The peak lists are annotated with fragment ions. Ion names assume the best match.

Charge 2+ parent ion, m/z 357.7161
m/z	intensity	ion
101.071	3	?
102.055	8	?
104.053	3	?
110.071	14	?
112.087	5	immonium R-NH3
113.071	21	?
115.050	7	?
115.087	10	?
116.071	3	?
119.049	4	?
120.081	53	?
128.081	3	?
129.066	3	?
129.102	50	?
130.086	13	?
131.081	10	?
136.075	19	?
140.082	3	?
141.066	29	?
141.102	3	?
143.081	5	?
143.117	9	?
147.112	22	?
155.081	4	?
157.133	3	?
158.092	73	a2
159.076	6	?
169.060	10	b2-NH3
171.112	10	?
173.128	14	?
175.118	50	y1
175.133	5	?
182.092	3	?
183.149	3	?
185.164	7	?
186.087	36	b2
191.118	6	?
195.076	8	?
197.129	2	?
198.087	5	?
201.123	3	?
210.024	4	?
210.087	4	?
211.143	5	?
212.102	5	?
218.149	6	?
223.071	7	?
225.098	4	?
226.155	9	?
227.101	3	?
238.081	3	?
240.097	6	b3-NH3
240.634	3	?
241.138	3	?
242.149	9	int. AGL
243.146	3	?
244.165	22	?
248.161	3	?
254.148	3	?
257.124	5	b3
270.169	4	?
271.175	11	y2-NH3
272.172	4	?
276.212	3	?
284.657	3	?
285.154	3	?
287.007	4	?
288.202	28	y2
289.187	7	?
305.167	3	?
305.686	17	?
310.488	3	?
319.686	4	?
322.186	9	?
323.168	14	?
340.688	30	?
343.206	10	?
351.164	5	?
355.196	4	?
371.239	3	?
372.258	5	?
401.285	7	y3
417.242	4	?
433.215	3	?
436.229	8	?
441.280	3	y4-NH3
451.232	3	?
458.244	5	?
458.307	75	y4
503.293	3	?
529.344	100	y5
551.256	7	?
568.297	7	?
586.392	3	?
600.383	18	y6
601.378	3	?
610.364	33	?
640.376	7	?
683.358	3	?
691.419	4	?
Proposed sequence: NAAGLLR
Estimated probability: 85%
Also possible: NAAGLIR [10%]
The sequence fits with Ile and with Leu.
Modified residues: none; Chemical formula: C30H55N11O9; Theoretical neutral mass: 713.4184 Da; Cleavages seen: 6 of 6; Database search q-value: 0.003; Neutral mass: 713.418 Da; Order not fixed by the main ion series: none

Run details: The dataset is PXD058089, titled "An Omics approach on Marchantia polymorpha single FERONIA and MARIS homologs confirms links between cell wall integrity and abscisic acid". Source species: Marchantia polymorpha. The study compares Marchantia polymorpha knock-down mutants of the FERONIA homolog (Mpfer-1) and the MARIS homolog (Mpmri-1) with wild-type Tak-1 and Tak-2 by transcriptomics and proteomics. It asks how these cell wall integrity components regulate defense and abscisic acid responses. Experimental condition: run type: fraction series; material: thallus with rhizoids; pooled conditions: Tak-1, Tak-2, Mpfer-1, Mpmri-1; extract: strong cation exchange fractionation; fraction: SCX fraction 8. The protease here was trypsin. The fragmentation method was HCD, and the measurements were made on Q Exactive Plus.